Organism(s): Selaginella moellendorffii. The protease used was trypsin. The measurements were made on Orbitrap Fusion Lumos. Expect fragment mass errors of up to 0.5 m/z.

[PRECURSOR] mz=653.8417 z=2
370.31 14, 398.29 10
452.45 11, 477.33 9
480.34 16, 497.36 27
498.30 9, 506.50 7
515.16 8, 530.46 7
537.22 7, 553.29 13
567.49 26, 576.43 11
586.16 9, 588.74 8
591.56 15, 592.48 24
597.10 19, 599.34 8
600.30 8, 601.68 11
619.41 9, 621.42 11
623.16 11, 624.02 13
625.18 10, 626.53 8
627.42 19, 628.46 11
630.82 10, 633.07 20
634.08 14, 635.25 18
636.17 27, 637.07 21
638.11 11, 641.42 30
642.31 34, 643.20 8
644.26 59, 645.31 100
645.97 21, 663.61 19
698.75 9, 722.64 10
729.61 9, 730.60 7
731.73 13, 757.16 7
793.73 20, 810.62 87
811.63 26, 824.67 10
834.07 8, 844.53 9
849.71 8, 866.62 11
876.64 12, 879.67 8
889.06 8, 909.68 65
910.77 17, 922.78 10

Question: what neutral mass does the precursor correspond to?
Multiplying (m/z − 1.00728) by 2 gives a neutral mass of 1305.669 Da.

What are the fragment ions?
y4: 477.33
y5: 592.48
y6: 663.61
y7: 810.62
y8: 909.68
b4: 398.29
b5: 497.36
b5-NH3: 480.34
b6-H2O: 626.53
parent-H2O++: 645.31
b5 isotope: 498.30
y7 isotope: 811.63
y8 isotope: 910.77

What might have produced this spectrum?
LGNIVFADSSQR (firm, 99%)

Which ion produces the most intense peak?
The ion at m/z 645.31 is parent-H2O++, corresponding to the whole peptide after loss of water.

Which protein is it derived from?
Dephospho-CoA kinase (SELMODRAFT_414217, D8RS17), residues 70 to 81.

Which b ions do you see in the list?
b4 and b5.

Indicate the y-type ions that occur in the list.
y4, y5, y6, y7 and y8.